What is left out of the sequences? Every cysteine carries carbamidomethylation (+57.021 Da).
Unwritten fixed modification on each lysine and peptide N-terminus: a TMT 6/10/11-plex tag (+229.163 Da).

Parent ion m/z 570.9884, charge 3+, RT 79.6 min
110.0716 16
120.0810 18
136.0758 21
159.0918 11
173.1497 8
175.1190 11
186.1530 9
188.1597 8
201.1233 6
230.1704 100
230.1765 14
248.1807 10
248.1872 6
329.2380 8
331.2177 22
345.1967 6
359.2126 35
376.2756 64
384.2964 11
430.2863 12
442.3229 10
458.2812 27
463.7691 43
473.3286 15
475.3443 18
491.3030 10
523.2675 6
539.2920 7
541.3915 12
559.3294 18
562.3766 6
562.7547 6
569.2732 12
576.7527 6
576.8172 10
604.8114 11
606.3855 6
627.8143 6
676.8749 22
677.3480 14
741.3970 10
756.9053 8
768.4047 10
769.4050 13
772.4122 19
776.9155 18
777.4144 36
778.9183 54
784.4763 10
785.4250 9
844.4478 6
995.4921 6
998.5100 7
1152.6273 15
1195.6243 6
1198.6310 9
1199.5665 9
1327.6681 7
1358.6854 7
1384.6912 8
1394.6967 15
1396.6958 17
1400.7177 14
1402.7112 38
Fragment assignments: nothing assigned
Match: no reliable match
Observed mass: 1709.943 Da

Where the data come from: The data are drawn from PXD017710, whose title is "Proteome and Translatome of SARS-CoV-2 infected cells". Derived from Homo sapiens. The sample: run type: fraction series; material: cells; fraction: 4. The peptides result from digestion with trypsin. The peptide ions were fragmented by HCD; the mass spectrometer was Q Exactive HF.